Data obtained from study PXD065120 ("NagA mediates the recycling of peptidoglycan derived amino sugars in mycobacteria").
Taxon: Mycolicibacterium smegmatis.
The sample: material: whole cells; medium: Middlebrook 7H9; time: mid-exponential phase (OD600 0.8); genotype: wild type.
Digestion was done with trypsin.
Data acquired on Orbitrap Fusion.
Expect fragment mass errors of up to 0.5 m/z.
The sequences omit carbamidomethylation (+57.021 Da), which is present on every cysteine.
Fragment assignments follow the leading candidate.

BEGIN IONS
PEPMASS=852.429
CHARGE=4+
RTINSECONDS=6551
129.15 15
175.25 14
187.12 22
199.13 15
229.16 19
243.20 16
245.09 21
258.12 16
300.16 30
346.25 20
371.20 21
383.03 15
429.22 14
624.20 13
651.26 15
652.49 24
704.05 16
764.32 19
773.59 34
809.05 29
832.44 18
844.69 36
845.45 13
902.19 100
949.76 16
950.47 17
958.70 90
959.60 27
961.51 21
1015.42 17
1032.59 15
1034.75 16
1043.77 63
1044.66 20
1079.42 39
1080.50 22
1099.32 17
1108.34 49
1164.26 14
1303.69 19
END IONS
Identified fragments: 129.15 -> y1-18; 229.16 -> b2; 258.12 -> a3; 346.25 -> y3; 651.26 -> b6; 652.49 -> y12(2+); 764.32 -> b7; 773.59 -> y14(2+); 809.05 -> y15(2+); 832.44 -> y7; 844.69 -> y16(2+); 902.19 -> y17(2+); 950.47 -> b9; 958.70 -> y18(2+); 961.51 -> y8; 1015.42 -> y19(2+) or y9-17; 1032.59 -> y9; 1034.75 -> y20-18(2+); 1043.77 -> y20(2+); 1079.42 -> b10; 1080.50 -> b10 iso1; 1099.32 -> y21-18(2+); 1108.34 -> y21(2+); 1303.69 -> y12
Leading candidate: VEGM[Oxidation]AFLADEIEGIIDAALEGTLAEKENDKAK (prob. 0.99)
Mods: oxidation on M4
Molecular formula: C147H240N36O54S
Intensity explained: 72%
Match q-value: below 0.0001
Stretches of unproven order: V1-E2, G3-F6, A8-D9, G13-I14, L19-E20, G21-L23, K26-D29, K30-K32